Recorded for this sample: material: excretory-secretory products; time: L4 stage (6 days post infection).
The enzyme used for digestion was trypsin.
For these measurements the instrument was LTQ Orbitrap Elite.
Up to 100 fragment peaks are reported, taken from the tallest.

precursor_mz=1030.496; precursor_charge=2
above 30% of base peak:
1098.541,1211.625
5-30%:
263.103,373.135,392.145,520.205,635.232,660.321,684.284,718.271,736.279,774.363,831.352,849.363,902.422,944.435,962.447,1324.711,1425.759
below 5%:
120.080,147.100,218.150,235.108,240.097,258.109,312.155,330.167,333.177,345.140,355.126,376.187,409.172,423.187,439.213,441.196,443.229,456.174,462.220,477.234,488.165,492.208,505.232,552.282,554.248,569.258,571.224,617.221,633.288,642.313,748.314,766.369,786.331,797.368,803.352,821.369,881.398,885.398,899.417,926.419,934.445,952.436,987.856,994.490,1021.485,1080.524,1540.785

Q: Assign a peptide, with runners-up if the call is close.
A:
#1 FDEQDTILPVQNPTEDAK | near certain, 99%

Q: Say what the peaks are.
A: immonium F = 120.08 | y2 = 218.15 | a2 = 235.11 | int(EQ-H2O) = 240.10 | int(EQ) = 258.11 | b2 = 263.10 | int(DTI-H2O) = 312.16 | int(DTI) = 330.17 | y3 = 333.18 | int(QDT) = 345.14 | int(DEQ-H2O) = 355.13 | int(DEQ) = 373.14 | b3 = 392.15 | y4 = 462.22 | int(DEQD) = 488.17 | a4 = 492.21 | b4 = 520.21 | b5-H2O = 617.22 | b5 = 635.23 | y6-H2O = 642.31 | y6 = 660.32 | b6-H2O = 718.27 | b6 = 736.28 | y7 = 774.36 | a7 = 821.37 | b7-H2O = 831.35 | b7 = 849.36 | y8-NH3 = 885.40 | y8 = 902.42 | b8-H2O = 944.44 | b8 = 962.45 | precursor-H2O^2+ = 1021.49 | y10-H2O = 1080.52 | y10 = 1098.54 | y11 = 1211.63 | y12 = 1324.71 | y13 = 1425.76 | y14 = 1540.79

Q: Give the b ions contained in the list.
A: b2, b3, b4, b5, b6, b7 and b8.

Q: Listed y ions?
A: y2, y3, y4, y6, y7, y8, y10, y11, y12, y13 and y14.

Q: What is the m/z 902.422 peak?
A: The peak at m/z 902.422 belongs to y8, i.e. the last 8 residues (QNPTEDAK), charge 1+.

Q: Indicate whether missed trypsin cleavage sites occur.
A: No, none.